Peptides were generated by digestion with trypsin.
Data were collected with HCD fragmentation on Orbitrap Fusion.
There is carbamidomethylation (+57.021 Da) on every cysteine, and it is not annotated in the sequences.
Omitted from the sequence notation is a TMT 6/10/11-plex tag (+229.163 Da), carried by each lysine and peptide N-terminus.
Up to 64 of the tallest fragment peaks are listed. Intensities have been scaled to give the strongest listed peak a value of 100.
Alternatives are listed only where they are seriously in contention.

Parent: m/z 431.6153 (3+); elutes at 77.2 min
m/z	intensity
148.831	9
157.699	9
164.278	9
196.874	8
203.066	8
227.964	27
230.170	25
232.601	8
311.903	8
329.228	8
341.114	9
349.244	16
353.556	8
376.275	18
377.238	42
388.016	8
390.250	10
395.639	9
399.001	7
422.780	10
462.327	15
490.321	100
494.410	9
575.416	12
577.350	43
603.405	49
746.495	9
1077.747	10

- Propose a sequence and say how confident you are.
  {"FILLSNK": "probable"}

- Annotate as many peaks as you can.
  490.321 (b2), 603.405 (b3), 577.350 (y3), 377.238 (b1), 230.170 (cleaved tag), 376.275 (y1), 349.244 (a1), 462.327 (a2), 575.416 (a3)

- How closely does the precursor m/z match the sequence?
  Against the calculated m/z of 431.6163, the error is -2.2 ppm.

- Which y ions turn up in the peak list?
  y1 and y3.

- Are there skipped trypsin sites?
  No, none.